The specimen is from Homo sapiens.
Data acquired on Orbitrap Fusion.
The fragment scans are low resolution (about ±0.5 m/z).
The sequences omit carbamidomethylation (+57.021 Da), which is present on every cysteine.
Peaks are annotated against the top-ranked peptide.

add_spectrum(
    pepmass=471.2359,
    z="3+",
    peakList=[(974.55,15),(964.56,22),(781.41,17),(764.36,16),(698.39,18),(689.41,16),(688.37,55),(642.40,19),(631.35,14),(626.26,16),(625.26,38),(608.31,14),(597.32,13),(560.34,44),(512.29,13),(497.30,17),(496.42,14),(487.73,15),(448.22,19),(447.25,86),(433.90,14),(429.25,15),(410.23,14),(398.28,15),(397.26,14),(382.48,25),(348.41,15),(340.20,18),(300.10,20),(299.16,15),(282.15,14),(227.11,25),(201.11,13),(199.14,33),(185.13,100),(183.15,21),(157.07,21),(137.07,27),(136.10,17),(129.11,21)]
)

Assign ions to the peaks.
185.13 y1+, 300.10 y2+, 447.25 y3+, 560.34 y4+, 631.35 y5+, 688.37 y6+, 410.23 b4+, 497.30 b5+, 625.26 b7+, 781.41 b9+, 282.15 y2-H2O+, 429.25 y3-H2O+, 764.36 b9-NH3+, 448.22 y3+ 13C, 626.26 b7+ 13C, 689.41 y6+ 13C

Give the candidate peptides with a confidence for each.
NSAHSAGVGAIFDR(+10.01)
Confidence: 99%

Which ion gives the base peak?
The m/z 185.13 peak is y1+, meaning the last residue (R), charge 1+.

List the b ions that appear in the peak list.
b4, b5, b7 and b9.